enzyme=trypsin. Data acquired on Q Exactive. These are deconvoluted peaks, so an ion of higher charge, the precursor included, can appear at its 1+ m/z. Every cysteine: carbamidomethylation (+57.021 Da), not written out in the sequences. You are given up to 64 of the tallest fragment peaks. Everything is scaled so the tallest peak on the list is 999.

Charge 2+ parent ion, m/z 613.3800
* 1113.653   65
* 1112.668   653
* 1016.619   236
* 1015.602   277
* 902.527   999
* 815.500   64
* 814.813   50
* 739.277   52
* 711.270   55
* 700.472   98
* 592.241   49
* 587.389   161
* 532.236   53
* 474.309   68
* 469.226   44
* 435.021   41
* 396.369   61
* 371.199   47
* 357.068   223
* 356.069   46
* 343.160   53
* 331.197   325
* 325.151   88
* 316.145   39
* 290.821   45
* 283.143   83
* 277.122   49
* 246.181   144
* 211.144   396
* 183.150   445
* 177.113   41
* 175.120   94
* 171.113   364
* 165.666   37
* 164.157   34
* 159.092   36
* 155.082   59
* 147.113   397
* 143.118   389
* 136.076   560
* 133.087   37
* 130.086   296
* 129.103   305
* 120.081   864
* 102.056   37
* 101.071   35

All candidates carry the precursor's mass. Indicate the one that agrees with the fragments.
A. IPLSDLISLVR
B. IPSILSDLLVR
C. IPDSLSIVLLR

Option: A; peptide: IPLSDLISLVR. Counting the matched b and y ions gives 8 for A, 5 for B and 5 for C.

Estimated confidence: 0.99
Peak labels:
- y1, 175.120
- a2, 183.150
- b2, 211.144
- y4, 474.309
- y5, 587.389
- y6, 700.472
- y7, 815.500
- y8, 902.527
- y10, 1112.668